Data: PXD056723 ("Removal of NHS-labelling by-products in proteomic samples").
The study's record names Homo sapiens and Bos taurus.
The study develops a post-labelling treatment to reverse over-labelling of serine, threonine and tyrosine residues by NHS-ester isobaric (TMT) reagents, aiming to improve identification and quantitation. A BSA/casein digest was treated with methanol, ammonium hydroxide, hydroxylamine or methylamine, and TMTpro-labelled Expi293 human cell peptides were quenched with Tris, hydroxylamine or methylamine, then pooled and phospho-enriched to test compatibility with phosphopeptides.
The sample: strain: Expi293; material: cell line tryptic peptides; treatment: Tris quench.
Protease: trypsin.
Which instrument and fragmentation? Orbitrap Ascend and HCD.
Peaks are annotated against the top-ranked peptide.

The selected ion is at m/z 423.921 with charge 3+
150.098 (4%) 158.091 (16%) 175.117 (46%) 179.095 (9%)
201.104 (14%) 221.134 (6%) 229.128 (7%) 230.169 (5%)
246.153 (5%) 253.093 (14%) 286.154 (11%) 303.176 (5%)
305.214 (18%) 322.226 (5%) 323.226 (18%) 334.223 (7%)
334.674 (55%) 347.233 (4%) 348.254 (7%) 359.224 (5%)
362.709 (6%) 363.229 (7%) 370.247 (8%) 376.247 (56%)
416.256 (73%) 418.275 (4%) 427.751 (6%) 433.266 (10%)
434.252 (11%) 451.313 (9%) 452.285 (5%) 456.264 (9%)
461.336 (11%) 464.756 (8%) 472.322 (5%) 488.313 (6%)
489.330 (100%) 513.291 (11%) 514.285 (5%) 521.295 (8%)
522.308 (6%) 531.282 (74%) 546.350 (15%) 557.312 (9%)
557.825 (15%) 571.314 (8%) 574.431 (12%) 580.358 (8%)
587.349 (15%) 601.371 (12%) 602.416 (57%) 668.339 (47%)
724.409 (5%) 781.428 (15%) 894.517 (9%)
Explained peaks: y1 = 175.117, y2 = 246.153, y4 = 416.256, y5 = 531.282, y6 = 668.339, y6(2+) = 334.674, y7 = 781.428, y8 = 894.517, b1 = 376.247, b2 = 489.330, b3 = 602.416, b5(2+) = 427.751, b6(2+) = 456.264, y1-17 = 158.091, y2-17 = 229.128, a1 = 348.254, a2 = 461.336, cleaved tag = 305.214
Rank 1: [+304.2071]-ALIHDGLAR (0.99)
Mods: a TMTpro tag on the N-terminus
Bond coverage: 8 of 8
Precursor neutral mass: 1268.741 Da